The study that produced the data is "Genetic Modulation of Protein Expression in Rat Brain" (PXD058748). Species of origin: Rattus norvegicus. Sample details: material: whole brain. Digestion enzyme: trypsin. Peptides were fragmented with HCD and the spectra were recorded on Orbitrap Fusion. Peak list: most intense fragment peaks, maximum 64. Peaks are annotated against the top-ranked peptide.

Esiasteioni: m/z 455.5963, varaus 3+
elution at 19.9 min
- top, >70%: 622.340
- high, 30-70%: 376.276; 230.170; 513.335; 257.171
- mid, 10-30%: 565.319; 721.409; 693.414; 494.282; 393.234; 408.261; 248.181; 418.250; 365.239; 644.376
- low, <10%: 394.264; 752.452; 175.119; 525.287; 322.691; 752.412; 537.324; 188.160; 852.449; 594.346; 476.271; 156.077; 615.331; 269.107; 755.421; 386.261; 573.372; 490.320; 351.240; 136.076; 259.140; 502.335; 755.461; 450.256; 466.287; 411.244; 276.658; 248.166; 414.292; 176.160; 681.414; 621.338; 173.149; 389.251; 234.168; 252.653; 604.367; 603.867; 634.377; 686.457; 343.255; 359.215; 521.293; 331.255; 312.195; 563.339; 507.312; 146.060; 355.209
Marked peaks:
376.276,y1+ +K[TMT6plex]
513.335,y2+ +H
257.171,y2++
644.376,y3+ +M
322.691,y3++
393.234,b1+ +[TMT6plex]-Y
494.282,b2+ +T
565.319,b3+ +A
622.340,b4+ +G
721.409,b5+ +V
852.449,b6+ +M
476.271,b2-H2O+
365.239,a1+
466.287,a2+
537.324,a3+
594.346,a4+
693.414,a5+
269.107,internal-MH
136.076,Imm-Y
230.170,tag ion
Putative peptide: [TMT6plex]-YTAGVMHK[TMT6plex] - 99%
Chemical formula: C56[13C]8H103N13[15N]2O15S; Calculated mass: 1363.7688 Da; Mass error: -1.3 ppm; Cleavages seen: 7 of 7; Source protein: Coiled-coil domain containing 85A (Ccdc85a, A0ABK0LS67); Protein positions: 127-134; Organism: Rattus norvegicus